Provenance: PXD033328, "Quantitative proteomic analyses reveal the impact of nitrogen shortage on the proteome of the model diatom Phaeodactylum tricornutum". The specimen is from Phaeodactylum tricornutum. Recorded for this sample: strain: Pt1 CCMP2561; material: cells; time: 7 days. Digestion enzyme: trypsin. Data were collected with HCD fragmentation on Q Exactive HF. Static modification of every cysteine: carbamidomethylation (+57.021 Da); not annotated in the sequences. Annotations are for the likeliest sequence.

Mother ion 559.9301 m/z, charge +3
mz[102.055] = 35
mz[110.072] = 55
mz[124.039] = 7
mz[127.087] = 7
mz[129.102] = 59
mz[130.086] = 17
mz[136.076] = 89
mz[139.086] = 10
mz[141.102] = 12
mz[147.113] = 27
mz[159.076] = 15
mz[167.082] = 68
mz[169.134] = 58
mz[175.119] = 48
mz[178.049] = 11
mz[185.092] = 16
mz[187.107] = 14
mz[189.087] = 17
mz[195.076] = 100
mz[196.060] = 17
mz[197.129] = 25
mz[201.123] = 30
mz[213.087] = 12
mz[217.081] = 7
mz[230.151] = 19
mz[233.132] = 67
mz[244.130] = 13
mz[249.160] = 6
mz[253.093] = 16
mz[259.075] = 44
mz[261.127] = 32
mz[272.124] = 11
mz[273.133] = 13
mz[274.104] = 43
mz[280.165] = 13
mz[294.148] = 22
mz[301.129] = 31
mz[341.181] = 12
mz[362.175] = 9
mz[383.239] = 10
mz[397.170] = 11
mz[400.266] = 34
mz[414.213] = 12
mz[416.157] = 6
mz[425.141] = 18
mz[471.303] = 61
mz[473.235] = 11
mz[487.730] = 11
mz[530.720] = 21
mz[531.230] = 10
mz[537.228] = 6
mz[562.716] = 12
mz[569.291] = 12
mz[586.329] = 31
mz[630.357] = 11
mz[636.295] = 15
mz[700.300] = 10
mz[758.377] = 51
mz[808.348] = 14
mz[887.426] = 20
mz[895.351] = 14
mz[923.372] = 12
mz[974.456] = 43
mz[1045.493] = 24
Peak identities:
y1	175.119
y3	400.266
y4	471.303
y5	586.329
y7	758.377
y8	887.426
y9	974.456
y9 2+	487.730
y10	1045.493
b2	261.127
b3	362.175
y3-NH3	383.239
b2-CH4SO	197.129
b6-CH4SO	569.291
a2	233.132
int(GDV)	272.124
int(TGD)	274.104
immonium E	102.055
Peptide: M(+15.99)LTGDVASEGDDAPKR, probability 0.99
Modifications: oxidation on M1; Chemical formula: C67H112N20O28S; Monoisotopic mass: 1676.7676 Da; Precursor mass error: +0.5 ppm; Share of listed intensity explained: 36%; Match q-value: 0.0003; Source protein: HMG box domain-containing protein (PTTT1_LOCUS46996, A0A8J9X7N9); Species: Phaeodactylum tricornutum; Neutral mass: 1676.768 Da